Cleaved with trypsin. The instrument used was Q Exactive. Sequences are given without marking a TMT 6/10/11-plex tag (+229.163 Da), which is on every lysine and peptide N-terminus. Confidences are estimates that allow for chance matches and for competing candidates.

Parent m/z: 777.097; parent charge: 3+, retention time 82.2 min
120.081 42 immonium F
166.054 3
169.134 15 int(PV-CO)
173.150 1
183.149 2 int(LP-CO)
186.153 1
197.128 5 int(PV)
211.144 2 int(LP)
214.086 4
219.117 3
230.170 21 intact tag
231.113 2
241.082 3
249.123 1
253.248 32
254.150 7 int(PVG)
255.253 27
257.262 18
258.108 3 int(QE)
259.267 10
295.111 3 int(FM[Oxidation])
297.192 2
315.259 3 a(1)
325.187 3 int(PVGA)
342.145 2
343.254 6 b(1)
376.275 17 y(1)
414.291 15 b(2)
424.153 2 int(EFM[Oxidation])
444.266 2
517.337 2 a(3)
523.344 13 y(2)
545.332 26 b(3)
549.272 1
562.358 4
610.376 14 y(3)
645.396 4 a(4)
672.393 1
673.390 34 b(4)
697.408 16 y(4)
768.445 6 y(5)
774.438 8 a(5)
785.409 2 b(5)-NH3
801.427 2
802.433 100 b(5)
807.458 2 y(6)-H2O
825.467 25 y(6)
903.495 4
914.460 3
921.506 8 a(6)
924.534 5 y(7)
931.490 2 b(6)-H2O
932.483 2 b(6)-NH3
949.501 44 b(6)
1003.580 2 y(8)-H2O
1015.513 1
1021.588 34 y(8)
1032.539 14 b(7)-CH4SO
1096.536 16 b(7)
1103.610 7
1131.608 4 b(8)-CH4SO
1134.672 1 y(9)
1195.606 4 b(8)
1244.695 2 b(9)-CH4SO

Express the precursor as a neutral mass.
A neutral mass of 2328.269 Da follows from (m/z − 1.00728) × 3.

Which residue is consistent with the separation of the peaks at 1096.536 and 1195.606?
That is a gap of 99.070, so it matches valine (V) (residue mass 99.068).

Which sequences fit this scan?
LAMQEFM[Oxidation]VLPVGASSFK
P(correct): 0.99
Not ruled out: none

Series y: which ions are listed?
y1, y2, y3, y4, y5, y6, y7, y8 and y9.

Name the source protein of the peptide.
phosphopyruvate hydratase (KIW84_031434, A0A9D4XT24, Pisum sativum), residues 168 to 184.

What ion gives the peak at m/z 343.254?
m/z 343.254 represents b(1), namely the first residue (L), charge 1+.

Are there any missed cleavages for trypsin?
None were missed.